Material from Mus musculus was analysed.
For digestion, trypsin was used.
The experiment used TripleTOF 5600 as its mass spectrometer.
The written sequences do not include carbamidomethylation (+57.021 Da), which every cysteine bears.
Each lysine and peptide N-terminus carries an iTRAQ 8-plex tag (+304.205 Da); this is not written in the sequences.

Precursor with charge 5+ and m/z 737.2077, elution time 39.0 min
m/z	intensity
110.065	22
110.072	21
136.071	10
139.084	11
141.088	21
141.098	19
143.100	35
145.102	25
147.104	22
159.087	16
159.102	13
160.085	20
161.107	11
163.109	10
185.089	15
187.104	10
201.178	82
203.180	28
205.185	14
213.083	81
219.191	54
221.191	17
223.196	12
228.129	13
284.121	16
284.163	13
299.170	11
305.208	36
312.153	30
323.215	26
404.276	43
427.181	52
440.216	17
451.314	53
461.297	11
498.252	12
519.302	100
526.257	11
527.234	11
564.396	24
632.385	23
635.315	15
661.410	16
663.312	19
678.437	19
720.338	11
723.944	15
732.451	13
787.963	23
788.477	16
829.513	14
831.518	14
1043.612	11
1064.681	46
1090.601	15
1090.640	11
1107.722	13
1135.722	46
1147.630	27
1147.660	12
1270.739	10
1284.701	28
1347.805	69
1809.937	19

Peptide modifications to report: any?
None to report.

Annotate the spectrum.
{"y1": 451.314, "y2": 564.396, "y3": 678.437, "y6": 1090.601, "y7": 1147.630, "y13": 1809.937, "b1": 404.276, "b2": 519.302, "b3": 632.385, "b4": 1064.681, "b5": 1135.722, "b7": 1347.805, "b9 2+": 787.963, "y3-NH3": 661.410, "a5": 1107.722, "internal-APD": 284.121, "internal-LNA": 299.170, "internal-PDV": 312.153, "internal-DIKA": 732.451, "immonium H": 110.072, "immonium W": 159.087, "whole tag": 305.208}

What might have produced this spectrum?
VDIKAPDVQLNAPDVDVHGPEWNLK
Probability: 99%

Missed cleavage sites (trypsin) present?
1 altogether: after K4.

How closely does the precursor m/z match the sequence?
The deviation from the calculated m/z of 737.2132 is -7.4 ppm.

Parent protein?
AHNAK nucleoprotein (Ahnak, E9Q616), residues 3177 to 3201.

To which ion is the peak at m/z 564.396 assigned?
Peak m/z 564.396 -> y2: the last 2 residues (LK), charge 1+.